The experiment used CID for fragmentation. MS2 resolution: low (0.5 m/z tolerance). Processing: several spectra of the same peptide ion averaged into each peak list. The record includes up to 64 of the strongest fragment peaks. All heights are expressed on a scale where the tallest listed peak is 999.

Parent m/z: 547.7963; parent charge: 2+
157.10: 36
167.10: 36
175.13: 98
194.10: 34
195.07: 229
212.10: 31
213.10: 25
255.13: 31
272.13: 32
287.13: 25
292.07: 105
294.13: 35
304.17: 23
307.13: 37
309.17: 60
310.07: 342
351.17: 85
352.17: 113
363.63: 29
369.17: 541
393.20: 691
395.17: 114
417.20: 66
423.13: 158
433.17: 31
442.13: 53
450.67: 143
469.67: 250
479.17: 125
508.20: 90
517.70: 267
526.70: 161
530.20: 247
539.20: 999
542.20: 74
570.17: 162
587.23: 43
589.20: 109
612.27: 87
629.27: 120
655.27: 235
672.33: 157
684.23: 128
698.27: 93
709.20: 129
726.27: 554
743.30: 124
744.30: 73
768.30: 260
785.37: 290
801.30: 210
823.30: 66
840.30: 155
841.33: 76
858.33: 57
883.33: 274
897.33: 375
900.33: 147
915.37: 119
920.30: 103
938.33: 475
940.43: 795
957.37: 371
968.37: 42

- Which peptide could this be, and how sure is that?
  HGDIFRPPR, confident

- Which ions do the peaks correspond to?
  175.13 -> y1 | 272.13 -> y2 | 369.17 -> y3 | 672.33 -> y5 | 785.37 -> y6 | 393.20 -> y6++ | 900.33 -> y7 | 450.67 -> y7++ | 957.37 -> y8 | 479.17 -> y8++ | 195.07 -> b2 | 310.07 -> b3 | 423.13 -> b4 | 570.17 -> b5 | 726.27 -> b6 | 363.63 -> b6++ | 823.30 -> b7 | 920.30 -> b8 | 157.10 -> y1-H2O | 255.13 -> y2-NH3 | 351.17 -> y3-H2O | 352.17 -> y3-NH3 | 508.20 -> y4-NH3 | 655.27 -> y5-NH3 | 940.43 -> y8-NH3 | 292.07 -> b3-H2O | 709.20 -> b6-NH3 | 167.10 -> a2 | 395.17 -> a4 | 542.20 -> a5 | 698.27 -> a6 | 539.20 -> prec-H2O++

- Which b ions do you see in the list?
  b2, b3, b4, b5, b6, b7 and b8.

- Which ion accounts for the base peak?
  The peak at m/z 539.20 is the ion prec-H2O++, which here means the whole peptide after loss of water.

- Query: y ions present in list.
  y1, y2, y3, y5, y6, y7 and y8.

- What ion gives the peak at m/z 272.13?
  The peak at m/z 272.13 is y2: the last 2 residues (PR), charge 1+.